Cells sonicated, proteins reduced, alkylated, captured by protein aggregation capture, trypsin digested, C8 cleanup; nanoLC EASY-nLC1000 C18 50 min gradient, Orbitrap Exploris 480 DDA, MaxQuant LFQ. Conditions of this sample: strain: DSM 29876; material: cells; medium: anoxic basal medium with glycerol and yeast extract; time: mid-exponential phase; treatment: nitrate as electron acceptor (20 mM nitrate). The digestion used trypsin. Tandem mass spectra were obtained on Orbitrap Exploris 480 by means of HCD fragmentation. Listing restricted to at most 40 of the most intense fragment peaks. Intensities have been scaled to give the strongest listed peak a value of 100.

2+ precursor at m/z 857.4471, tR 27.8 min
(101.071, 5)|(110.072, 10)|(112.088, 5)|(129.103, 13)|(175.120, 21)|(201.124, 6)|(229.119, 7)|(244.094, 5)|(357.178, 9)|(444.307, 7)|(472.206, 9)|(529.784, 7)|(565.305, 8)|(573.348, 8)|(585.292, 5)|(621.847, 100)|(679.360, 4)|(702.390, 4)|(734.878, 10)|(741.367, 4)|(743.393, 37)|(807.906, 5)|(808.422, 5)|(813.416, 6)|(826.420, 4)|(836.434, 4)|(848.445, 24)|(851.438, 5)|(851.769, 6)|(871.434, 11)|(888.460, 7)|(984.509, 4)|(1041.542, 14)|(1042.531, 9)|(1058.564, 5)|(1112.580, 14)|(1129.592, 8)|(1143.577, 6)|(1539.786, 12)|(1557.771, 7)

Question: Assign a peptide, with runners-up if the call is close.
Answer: VEQDLAGLGEEELRR [99%]

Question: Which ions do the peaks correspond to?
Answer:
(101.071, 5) imm(Q)|(110.072, 10) n/a|(112.088, 5) imm(R-NH3)|(129.103, 13) n/a|(175.120, 21) y1|(201.124, 6) a2|(229.119, 7) b2|(244.094, 5) internal QD|(357.178, 9) b3|(444.307, 7) y3|(472.206, 9) b4|(529.784, 7) y9^2+|(565.305, 8) y10^2+|(573.348, 8) y4|(585.292, 5) b5|(621.847, 100) y11^2+|(679.360, 4) y12^2+|(702.390, 4) y5|(734.878, 10) y13-NH3^2+|(741.367, 4) n/a|(743.393, 37) y13^2+|(807.906, 5) y14^2+|(808.422, 5) b8-H2O|(813.416, 6) y6-H2O|(826.420, 4) n/a|(836.434, 4) n/a|(848.445, 24) precursor-H2O^2+|(851.438, 5) n/a|(851.769, 6) n/a|(871.434, 11) y7-NH3|(888.460, 7) y7|(984.509, 4) y8-NH3|(1041.542, 14) y9-NH3|(1042.531, 9) n/a|(1058.564, 5) y9|(1112.580, 14) y10-NH3|(1129.592, 8) y10|(1143.577, 6) n/a|(1539.786, 12) b14|(1557.771, 7) n/a